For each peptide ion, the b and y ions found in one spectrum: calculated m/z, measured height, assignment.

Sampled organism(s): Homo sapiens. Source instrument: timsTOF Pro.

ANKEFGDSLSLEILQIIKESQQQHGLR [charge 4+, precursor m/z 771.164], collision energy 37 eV
{1404.701, 4602} [b13],
{1323.713, 1363} [y11],
{1320.211, 4885} [y23++],
{1291.616, 2671} [b12],
{1210.629, 1023} [y10],
{1082.534, 511} [y9],
{1060.595, 9999} [y18++],
{1049.490, 2842} [b10],
{1017.079, 5283} [y17++],
{960.537, 3750} [y16++],
{953.491, 4431} [y8],
{896.015, 7782} [y15++],
{866.459, 4658} [y7],
{849.374, 1817} [b8],
{839.473, 8236} [y14++],
{823.425, 3523} [b15++],
{782.931, 9374} [y13++],
{762.342, 5395} [b7],
{718.902, 3693} [y12++],
{702.854, 3069} [b13++],
{662.360, 3125} [y11++],
{647.315, 6933} [b6],
{646.312, 5854} [b12++],
{610.342, 3977} [y5],
{605.818, 5683} [y10++],
{590.293, 5566} [b5],
{541.771, 2898} [y9++],
{482.283, 4545} [y4],
{425.190, 5512} [b8++],
{345.224, 1477} [y3],
{314.182, 3806} [b3]

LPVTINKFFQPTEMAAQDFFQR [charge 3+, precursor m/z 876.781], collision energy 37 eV
{1440.658, 5053} [y12],
{1188.678, 8525} [b10],
{1160.065, 9999} [y19++],
{1113.515, 2106} [y9],
{982.474, 2842} [y8],
{911.437, 8422} [y7],
{840.400, 3684} [y6],
{720.832, 4316} [y12++],
{712.341, 4526} [y5],
{594.842, 7157} [b10++],
{411.260, 5893} [b4]

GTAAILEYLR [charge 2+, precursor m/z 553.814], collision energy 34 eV
{948.551, 2873} [y8],
{877.514, 4816} [y7],
{806.477, 2995} [y6],
{693.393, 9999} [y5],
{580.309, 3523} [y4],
{451.266, 2632} [y3],
{414.235, 3320} [b5],
{301.151, 1863} [b4],
{288.203, 3442} [y2]

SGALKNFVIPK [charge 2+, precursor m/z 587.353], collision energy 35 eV
{1029.646, 4714} [y9],
{958.608, 2102} [y8],
{930.541, 1274} [b9],
{845.524, 3376} [y7],
{817.457, 4904} [b8],
{718.388, 5605} [b7],
{717.429, 5668} [y6],
{603.386, 3313} [y5],
{571.320, 7133} [b6],
{457.277, 3376} [b5],
{456.318, 5288} [y4],
{244.166, 9999} [y2],
{216.098, 3376} [b3]

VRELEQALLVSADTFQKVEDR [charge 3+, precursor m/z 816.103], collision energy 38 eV
{1137.553, 7778} [y9],
{1096.066, 9999} [y19++],
{939.526, 6664} [b8],
{826.442, 7157} [b7],
{697.849, 9999} [y12++],
{646.352, 6542} [y5],
{518.257, 8022} [y4]

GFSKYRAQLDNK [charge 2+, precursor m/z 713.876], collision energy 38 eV
{1135.622, 2680} [y9],
{1007.527, 9550} [y8],
{938.484, 1899} [b8],
{844.464, 9999} [y7],
{583.287, 7094} [b5],
{420.224, 2571} [b4],
{292.129, 5307} [b3]

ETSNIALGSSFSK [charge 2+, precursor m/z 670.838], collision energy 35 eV
{1110.579, 9008} [y11],
{1023.547, 5248} [y10],
{796.420, 8910} [y8],
{725.383, 7328} [y7],
{612.299, 9999} [y6],
{555.277, 6137} [y5],
{545.257, 8612} [b5],
{468.245, 8612} [y4]

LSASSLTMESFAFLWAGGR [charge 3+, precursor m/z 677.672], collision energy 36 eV
{1024.536, 3742} [y9],
{920.439, 2580} [b9],
{877.468, 2839} [y8],
{806.431, 4323} [y7],
{660.356, 3032} [b7],
{659.362, 5034} [y6],
{559.309, 4709} [b6],
{546.278, 9999} [y5],
{446.225, 4194} [b5],
{360.199, 7353} [y4]

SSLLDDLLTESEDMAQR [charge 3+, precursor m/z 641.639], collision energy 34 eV
{1303.626, 542} [b12],
{1066.447, 5961} [y9],
{965.399, 4035} [y8],
{836.357, 3977} [y7],
{749.325, 3796} [y6],
{744.377, 1927} [b7],
{631.293, 5419} [b6],
{620.282, 3432} [y5],
{533.727, 4216} [y9++],
{505.255, 4577} [y4],
{418.682, 5781} [y7++],
{401.239, 2350} [b4],
{374.215, 6025} [y3],
{288.155, 9999} [b3]

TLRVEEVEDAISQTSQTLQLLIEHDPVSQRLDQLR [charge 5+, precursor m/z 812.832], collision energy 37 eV
{1211.686, 1714} [y10],
{1201.661, 6664} [y20++],
{1142.569, 5522} [b10],
{1137.632, 7524} [y19++],
{1087.108, 4760} [y18++],
{1071.532, 1047} [b9],
{1030.566, 6284} [y17++],
{966.537, 4760} [y16++],
{956.505, 4284} [b8],
{853.453, 8949} [y14++],
{827.462, 9140} [b7],
{786.399, 6572} [b14++],
{728.394, 6952} [b6],
{628.330, 9999} [b11++],
{606.346, 6664} [y10++],
{571.788, 7904} [b10++],
{536.269, 7333} [b9++],
{416.262, 9521} [y3]

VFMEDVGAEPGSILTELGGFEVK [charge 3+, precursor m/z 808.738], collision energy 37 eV
{1575.826, 3332} [y15],
{1446.784, 4516} [y14],
{1332.614, 3010} [b13],
{1219.530, 2795} [b12],
{1205.678, 484} [y11],
{1132.498, 3010} [b11],
{1092.594, 2365} [y10],
{1089.535, 4194} [y21++],
{979.509, 4677} [y9],
{978.424, 5429} [b9],
{878.462, 3332} [y8],
{849.381, 3601} [b8],
{778.344, 2365} [b7],
{749.419, 4946} [y7],
{723.896, 6181} [y14++],
{721.323, 7470} [b6],
{636.335, 9999} [y6],
{622.254, 3278} [b5],
{603.342, 4516} [y11++],
{579.314, 5375} [y5],
{522.292, 2688} [y4],
{507.227, 1882} [b4],
{378.185, 3601} [b3],
{375.213, 4194} [y7++],
{290.160, 2741} [y5++]

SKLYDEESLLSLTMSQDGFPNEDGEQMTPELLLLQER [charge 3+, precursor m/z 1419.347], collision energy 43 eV
{1178.594, 6327} [b10],
{1110.652, 8593} [y9],
{865.394, 3437} [b7],
{771.472, 9999} [y6],
{658.388, 4609} [y5],
{432.220, 5468} [y3]

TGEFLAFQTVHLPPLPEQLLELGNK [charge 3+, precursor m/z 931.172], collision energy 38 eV
{1447.816, 1825} [y13],
{1253.710, 6430} [y11],
{1252.699, 3889} [y22++],
{1140.626, 6269} [y10],
{1122.623, 9999} [y20++],
{1087.104, 6825} [y19++],
{1043.573, 5239} [y9],
{1013.570, 5478} [y18++],
{995.483, 5395} [b9],
{899.017, 2937} [y16++],
{826.446, 7143} [b15++],
{786.472, 3095} [y7],
{766.377, 7699} [b7],
{724.411, 7382} [y13++],
{721.377, 7778} [b13++],
{619.309, 5795} [b6],
{570.817, 8568} [y10++],
{548.271, 1587} [b5],
{435.187, 4284} [b4],
{431.261, 5478} [y4]